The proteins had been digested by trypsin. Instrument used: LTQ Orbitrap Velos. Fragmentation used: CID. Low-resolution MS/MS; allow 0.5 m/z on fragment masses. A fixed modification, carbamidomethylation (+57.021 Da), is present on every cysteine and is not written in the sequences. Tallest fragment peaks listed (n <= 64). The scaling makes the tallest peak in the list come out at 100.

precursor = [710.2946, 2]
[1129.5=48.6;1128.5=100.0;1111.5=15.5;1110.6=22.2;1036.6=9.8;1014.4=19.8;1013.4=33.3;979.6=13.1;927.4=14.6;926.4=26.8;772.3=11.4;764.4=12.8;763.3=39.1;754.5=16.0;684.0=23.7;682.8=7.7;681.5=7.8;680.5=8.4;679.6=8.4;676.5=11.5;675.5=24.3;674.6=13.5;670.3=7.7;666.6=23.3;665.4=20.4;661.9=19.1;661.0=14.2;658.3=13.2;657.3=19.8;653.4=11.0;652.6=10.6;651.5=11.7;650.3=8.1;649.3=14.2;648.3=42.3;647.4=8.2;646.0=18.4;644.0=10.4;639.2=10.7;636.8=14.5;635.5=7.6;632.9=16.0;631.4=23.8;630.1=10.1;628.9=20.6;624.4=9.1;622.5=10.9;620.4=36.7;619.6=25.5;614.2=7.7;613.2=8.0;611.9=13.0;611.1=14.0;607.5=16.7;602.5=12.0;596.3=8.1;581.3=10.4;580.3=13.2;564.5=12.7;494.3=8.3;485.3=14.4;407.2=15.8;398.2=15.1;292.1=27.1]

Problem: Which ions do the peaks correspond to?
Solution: y_4 at 485.3; y_5 at 648.3; y_6 at 763.3; y_7 at 926.4; y_8 at 1013.4; y_9 at 1128.5; b_2 at 292.1; b_3 at 407.2; b_4 at 494.3; b_5 at 657.3; b_6 at 772.3; b_5-H2O at 639.2; y_5 isotope at 649.3; y_6 isotope at 764.4; y_7 isotope at 927.4; y_8 isotope at 1014.4; y_9 isotope at 1129.5

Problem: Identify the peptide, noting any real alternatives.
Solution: YQDSYDYNHSK
Assignment confidence: high

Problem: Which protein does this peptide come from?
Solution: Membrane lipoprotein (mhp640, Q5ZZR7, Mesomycoplasma hyopneumoniae), residues 586 to 596.